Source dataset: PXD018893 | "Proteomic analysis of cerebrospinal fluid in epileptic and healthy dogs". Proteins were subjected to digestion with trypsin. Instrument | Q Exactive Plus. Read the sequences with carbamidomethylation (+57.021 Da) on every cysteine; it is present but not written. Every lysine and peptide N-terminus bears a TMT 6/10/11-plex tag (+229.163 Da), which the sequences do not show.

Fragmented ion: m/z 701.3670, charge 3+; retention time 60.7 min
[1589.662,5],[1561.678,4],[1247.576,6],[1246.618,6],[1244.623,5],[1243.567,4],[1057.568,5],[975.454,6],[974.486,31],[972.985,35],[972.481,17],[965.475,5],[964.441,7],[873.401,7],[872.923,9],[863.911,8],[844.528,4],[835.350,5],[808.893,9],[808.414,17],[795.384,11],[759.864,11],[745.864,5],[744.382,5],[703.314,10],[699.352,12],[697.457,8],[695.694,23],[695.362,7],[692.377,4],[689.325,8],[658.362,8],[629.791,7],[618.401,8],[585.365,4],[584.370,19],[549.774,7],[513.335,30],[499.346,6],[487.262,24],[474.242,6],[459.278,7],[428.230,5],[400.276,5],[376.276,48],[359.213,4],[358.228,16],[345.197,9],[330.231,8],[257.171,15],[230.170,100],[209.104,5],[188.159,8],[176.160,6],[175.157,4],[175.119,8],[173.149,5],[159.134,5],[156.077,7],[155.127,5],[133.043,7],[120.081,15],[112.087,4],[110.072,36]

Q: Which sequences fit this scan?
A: QEPDRNECFLAHK
Match confidence: 0.99
Runners-up: none in contention

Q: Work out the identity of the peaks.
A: 376.276 [y1] | 513.335 [y2] | 257.171 [y2^2] | 584.370 [y3] | 697.457 [y4] | 844.528 [y5] | 808.414 [y11^2] | 358.228 [b1] | 699.352 [b4] | 428.230 [b5^2] | 549.774 [b7^2] | 629.791 [b8^2] | 759.864 [b10^2] | 795.384 [b11^2] | 863.911 [b12^2] | 330.231 [a1] | 459.278 [a2] | 695.362 [prec-H2O^3] | 695.694 [prec-NH3^3] | 209.104 [AH internal] | 110.072 [imm. H] | 112.087 [imm. R-NH3] | 120.081 [imm. F] | 133.043 [imm. C(cam)] | 230.170 [whole tag]

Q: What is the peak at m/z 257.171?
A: The peak at m/z 257.171 is assigned to y2^2, which represents the last 2 residues (HK), charge 2+.

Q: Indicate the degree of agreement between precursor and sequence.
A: m/z calculated: 701.3666. Resulting error: +0.5 ppm.

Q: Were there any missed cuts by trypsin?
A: n = 1; after R5.